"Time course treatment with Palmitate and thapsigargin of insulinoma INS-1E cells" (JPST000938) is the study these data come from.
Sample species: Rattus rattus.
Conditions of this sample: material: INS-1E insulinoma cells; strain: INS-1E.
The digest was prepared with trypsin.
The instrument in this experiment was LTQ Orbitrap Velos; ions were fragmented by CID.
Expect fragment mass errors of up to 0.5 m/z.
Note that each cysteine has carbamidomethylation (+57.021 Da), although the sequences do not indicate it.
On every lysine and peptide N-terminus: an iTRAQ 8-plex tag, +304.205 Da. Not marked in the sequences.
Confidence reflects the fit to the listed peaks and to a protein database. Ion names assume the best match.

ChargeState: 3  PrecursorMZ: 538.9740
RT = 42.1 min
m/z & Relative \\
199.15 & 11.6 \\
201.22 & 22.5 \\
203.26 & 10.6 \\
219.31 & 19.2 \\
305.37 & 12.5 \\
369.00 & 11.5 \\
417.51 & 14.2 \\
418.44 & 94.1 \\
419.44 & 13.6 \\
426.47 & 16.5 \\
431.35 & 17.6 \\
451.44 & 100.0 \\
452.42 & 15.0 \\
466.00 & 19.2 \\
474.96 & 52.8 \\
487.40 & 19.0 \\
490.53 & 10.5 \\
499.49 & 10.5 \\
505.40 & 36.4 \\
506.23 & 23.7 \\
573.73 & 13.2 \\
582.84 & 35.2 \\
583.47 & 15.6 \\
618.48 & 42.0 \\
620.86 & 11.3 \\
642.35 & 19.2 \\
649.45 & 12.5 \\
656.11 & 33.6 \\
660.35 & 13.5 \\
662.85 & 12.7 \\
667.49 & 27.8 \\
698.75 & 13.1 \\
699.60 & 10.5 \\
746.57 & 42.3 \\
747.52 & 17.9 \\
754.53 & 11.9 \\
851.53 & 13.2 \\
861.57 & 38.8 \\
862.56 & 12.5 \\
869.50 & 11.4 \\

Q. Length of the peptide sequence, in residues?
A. Residues: 9.

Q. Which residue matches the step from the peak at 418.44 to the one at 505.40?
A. The distance between the peaks is 86.96, which fits the residue mass of serine (S), 87.03.

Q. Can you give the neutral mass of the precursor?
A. 1613.900 Da, obtained as 3 × (m/z − 1.00728).

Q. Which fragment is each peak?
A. 451.44 (y1), 667.49 (y3), 754.53 (y4), 869.50 (y5), 499.49 (y6^2), 418.44 (b1), 505.40 (b2), 618.48 (b3), 746.57 (b4), 861.57 (b5), 431.35 (b5^2), 474.96 (b6^2), 582.84 (b8^2), 649.45 (y3-18), 851.53 (y5-18), 426.47 (y5-18^2), 490.53 (y6-18^2), 487.40 (b2-18), 466.00 (b6-18^2), 419.44 (b1 M+1), 452.42 (y1 M+1), 747.52 (b4 M+1), 862.56 (b5 M+1)

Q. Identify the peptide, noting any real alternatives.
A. {"LSLQDSESK": "99%"}

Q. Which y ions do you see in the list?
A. y1, y3, y4, y5 and y6.

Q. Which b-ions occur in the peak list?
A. b1, b2, b3, b4, b5, b6 and b8.